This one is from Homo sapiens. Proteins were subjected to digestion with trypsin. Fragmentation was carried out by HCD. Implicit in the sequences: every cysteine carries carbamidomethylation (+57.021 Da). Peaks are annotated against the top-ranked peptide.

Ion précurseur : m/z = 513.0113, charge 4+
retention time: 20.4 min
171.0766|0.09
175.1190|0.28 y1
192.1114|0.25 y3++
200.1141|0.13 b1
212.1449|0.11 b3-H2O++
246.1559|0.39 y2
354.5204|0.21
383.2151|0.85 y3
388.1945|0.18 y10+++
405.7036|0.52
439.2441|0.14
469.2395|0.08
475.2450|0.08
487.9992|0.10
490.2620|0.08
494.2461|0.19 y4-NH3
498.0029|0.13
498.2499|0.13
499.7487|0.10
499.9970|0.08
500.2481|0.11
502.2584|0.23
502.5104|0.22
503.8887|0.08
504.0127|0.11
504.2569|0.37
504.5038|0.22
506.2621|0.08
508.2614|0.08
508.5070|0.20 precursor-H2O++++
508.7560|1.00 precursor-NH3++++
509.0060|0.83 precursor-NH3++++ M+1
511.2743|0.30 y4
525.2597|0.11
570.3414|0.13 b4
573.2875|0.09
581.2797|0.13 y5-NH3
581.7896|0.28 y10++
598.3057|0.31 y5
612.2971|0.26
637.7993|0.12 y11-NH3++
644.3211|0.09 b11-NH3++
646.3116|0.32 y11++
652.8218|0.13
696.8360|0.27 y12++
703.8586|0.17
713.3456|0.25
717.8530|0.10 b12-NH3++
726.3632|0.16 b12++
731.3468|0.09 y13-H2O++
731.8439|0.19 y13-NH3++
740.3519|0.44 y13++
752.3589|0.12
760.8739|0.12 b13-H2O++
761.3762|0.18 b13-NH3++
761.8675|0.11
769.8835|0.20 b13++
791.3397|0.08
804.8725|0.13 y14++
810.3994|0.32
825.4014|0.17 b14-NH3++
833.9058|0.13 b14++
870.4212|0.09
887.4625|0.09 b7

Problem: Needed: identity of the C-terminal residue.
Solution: That is arginine (R).

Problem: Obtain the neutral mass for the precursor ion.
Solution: Subtract 1.00728 from the m/z and multiply the result by 4: 2048.016 Da.

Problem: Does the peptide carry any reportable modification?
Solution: Yes, this peptide has carbamylation on the N-terminus.

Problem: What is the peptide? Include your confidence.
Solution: (+43.01)-RKLESTESRSSFSQHAR
P(correct): 0.99

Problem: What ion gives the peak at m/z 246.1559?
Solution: The ion at m/z 246.1559 is y2, corresponding to the last 2 residues (AR), charge 1+.

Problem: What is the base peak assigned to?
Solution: The peak at m/z 508.7560 comes from precursor-NH3++++, that is, the whole peptide after loss of ammonia.

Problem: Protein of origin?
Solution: Prelamin-A/C (LMNA, P02545), residues 419 to 435.

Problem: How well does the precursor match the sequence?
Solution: The computed m/z is 513.0110; the error is therefore +0.6 ppm.